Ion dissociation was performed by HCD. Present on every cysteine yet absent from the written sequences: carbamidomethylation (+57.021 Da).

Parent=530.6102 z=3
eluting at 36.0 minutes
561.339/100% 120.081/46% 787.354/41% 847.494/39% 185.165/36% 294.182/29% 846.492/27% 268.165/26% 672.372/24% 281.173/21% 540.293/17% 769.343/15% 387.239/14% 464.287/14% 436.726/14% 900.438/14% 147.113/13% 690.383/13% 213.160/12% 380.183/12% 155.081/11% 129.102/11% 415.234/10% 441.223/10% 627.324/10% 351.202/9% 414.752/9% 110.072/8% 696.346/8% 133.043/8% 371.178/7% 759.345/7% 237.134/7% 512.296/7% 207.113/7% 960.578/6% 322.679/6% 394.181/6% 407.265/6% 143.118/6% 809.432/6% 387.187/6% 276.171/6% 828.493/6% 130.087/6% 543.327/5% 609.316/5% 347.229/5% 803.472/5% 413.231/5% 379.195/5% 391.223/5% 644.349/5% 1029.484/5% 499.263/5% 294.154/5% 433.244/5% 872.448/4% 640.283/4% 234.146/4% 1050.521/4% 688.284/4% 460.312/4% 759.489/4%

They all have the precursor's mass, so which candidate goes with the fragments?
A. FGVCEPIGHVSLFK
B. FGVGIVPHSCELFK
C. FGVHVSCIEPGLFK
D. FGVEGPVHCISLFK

The answer is FGVHVSCIEPGLFK, option C.

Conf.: high
Explained peaks: 110.072: imm. H; 120.081: imm. F; 129.102: y1-H2O; 130.087: y1-NH3; 133.043: imm. C(cam); 147.113: y1; 155.081: internal PG; 237.134: internal VH; 268.165: internal PGL; 276.171: a3; 281.173: y5^2+; 294.154: internal GVH; 294.182: y2; 394.181: b7^2+; 407.265: y3; 413.231: a4; 415.234: internal PGLF; 441.223: b4; 464.287: y4; 512.296: a5; 540.293: b5; 561.339: y5; 609.316: b6-H2O; 627.324: b6; 672.372: y6-H2O; 690.383: y6; 769.343: b7-H2O; 787.354: b7; 803.472: y7; 872.448: a8; 900.438: b8; 1029.484: b9; 1050.521: y9